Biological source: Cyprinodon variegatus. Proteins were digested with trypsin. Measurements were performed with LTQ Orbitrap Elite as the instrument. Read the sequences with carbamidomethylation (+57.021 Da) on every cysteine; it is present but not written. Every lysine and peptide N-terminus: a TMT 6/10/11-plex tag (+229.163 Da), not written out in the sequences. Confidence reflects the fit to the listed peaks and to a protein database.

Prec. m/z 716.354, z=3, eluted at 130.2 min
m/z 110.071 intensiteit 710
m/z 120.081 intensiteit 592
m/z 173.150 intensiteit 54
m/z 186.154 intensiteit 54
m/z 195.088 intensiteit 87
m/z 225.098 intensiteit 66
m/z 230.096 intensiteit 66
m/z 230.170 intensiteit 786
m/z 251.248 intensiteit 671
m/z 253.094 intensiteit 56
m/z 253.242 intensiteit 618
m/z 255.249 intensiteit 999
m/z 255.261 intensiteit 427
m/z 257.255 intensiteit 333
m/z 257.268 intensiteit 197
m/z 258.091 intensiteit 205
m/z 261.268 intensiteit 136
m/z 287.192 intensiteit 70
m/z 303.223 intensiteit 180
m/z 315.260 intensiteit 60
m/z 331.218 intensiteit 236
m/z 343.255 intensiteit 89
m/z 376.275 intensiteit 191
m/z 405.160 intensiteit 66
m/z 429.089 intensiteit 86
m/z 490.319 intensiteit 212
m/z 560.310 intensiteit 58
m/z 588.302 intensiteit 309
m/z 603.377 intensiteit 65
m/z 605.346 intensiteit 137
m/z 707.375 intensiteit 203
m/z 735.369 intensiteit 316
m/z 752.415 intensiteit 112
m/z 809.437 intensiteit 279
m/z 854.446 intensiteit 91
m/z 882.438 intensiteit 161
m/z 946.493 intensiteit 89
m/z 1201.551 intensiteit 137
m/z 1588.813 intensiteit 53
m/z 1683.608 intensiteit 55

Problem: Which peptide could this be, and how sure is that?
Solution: TPCFFFGDHGFDNK
Est. probability: 0.99

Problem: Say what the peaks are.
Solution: 110.071: Imm-H, 120.081: Imm-F, 230.170: whole tag, 303.223: a(1), 331.218: b(1), 376.275: y(1), 405.160: internal-PCF, 490.319: y(2), 560.310: a(3), 588.302: b(3), 605.346: y(3), 707.375: a(4), 735.369: b(4), 752.415: y(4), 809.437: y(5), 854.446: a(5), 882.438: b(5), 946.493: y(6), 1201.551: b(8)

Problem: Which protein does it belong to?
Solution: Ectonucleotide pyrophosphatase/phosphodiesterase 2 (ENPP2, A0A3Q2C9W6), residues 426 to 439.

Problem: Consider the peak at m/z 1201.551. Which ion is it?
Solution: At m/z 1201.551: b(8), corresponding to the first 8 residues (TPCFFFGD), charge 1+.